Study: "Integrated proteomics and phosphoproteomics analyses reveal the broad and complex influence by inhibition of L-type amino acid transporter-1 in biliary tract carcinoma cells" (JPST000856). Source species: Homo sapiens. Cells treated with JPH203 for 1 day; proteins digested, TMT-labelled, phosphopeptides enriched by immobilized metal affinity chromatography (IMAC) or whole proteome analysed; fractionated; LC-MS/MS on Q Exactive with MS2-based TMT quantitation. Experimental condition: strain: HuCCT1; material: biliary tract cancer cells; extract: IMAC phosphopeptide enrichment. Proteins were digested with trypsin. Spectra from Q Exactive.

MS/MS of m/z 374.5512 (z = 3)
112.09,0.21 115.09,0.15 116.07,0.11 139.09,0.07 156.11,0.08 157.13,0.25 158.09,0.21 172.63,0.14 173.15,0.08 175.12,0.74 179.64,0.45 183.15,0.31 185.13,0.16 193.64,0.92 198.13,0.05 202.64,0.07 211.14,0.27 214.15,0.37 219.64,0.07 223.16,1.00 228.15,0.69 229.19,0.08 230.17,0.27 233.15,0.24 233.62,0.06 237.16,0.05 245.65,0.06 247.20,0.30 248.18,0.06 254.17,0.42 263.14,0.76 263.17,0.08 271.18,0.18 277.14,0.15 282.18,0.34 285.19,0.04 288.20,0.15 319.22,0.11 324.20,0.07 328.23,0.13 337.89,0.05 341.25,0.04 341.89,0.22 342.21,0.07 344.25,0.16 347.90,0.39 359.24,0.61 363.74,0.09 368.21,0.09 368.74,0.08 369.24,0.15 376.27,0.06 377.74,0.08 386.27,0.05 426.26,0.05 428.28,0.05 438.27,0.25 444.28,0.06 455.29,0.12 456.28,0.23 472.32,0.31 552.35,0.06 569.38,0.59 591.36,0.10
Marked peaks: 112.09 [R-NH3 immonium], 158.09 [y1-NH3], 175.12 [y1], 193.64 [b1²⁺], 228.15 [b2-H3PO4²⁺], 230.17 [tag ion], 271.18 [y2-NH3], 277.14 [b2²⁺], 282.18 [PAL internal], 285.19 [y5²⁺], 288.20 [y2], 341.89 [p-H3PO4³⁺], 368.74 [b5-H3PO4²⁺], 386.27 [b1], 455.29 [b2-H3PO4], 472.32 [y4], 569.38 [y5]
First choice: (+229.16)-RS(+79.97)PALLR
Assignment confidence: moderate
Not ruled out: -
Observed mass: 1120.632 Da